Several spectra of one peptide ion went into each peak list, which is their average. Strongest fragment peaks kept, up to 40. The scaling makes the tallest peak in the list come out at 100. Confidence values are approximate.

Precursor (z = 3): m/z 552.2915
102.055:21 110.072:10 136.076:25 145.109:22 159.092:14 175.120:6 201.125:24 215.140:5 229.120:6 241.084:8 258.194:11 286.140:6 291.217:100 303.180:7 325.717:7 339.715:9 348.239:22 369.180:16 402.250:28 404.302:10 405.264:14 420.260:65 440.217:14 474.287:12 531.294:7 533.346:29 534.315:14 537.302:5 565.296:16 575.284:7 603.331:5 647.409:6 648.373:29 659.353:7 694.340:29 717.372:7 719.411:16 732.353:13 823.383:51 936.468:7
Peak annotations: immonium E = 102.06 | intact tag = 145.11 | internal DI-CO = 201.13 | internal DI = 229.12 | b1+ = 258.19 | y1+ = 291.22 | y2-H2O+ = 402.25 | b2+ = 405.26 | y2+ = 420.26 | y3+ = 533.35 | a3+ = 537.30 | b3+ = 565.30 | y4+ = 648.37 | b4+ = 694.34 | y5+ = 719.41 | b5+ = 823.38 | b6+ = 936.47
Shortlist:
#1 (+144.10)-IFC(+57.02)EELADIEK(+144.10)	confident
Mods: an iTRAQ 4-plex tag on the N-terminus, carbamidomethylation on C3 and an iTRAQ 4-plex tag on K11
Elemental formula: C68[13C]6H119N15[15N]2O23S
Explained intensity: 67%
Bonds covered: 10 of 10
Order taken from the database: none

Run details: Species sampled: Plasmodium falciparum. The fragments were produced by HCD.